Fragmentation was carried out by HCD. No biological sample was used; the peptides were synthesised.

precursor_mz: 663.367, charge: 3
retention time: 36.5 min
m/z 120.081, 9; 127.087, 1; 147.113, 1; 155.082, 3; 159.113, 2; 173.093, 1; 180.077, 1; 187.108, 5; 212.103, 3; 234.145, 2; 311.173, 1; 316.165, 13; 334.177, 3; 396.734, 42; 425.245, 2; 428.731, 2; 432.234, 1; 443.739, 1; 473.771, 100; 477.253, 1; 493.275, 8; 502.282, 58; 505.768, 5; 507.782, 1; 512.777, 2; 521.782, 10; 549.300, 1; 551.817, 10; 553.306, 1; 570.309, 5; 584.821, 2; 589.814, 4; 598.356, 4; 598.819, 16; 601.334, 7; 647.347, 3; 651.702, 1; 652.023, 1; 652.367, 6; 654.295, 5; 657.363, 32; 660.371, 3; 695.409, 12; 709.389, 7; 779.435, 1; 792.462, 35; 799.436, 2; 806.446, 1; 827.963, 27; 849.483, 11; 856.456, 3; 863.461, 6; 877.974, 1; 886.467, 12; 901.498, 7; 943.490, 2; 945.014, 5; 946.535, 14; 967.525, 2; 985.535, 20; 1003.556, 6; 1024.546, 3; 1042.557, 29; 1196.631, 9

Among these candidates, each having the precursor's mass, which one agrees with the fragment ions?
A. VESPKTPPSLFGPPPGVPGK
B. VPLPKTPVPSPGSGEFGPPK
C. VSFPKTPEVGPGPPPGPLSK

VSFPKTPEVGPGPPPGPLSK, choice C.

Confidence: confident
Peak annotations: {"y1": 147.113, "y2": 234.145, "y6": 598.356, "y7": 695.409, "y8": 792.462, "y8^2+": 396.734, "y9": 849.483, "y9^2+": 425.245, "y10": 946.535, "y10^2+": 473.771, "y11": 1003.556, "y11^2+": 502.282, "y12^2+": 551.817, "y16^2+": 779.435, "y17^2+": 827.963, "y18^2+": 901.498, "y18^3+": 601.334, "y19^2+": 945.014, "b2": 187.108, "b3": 334.177, "b6": 660.371, "b8": 886.467, "b8^2+": 443.739, "b9": 985.535, "b9^2+": 493.275, "b10": 1042.557, "b10^2+": 521.782, "b11^2+": 570.309, "b12": 1196.631, "b12^2+": 598.819, "b13^2+": 647.347, "b18^2+": 877.974, "b3-H2O": 316.165, "b9-H2O": 967.525, "b10-H2O": 1024.546, "b10-H2O^2+": 512.777, "b12-H2O^2+": 589.814, "a2": 159.113, "parent-H2O^3+": 657.363, "int. GP-CO": 127.087, "int. GP": 155.082, "int. GPG": 212.103, "int. VGPG": 311.173, "int. PPGPLS": 549.300, "int. PKTPEV": 652.367, "immonium F": 120.081}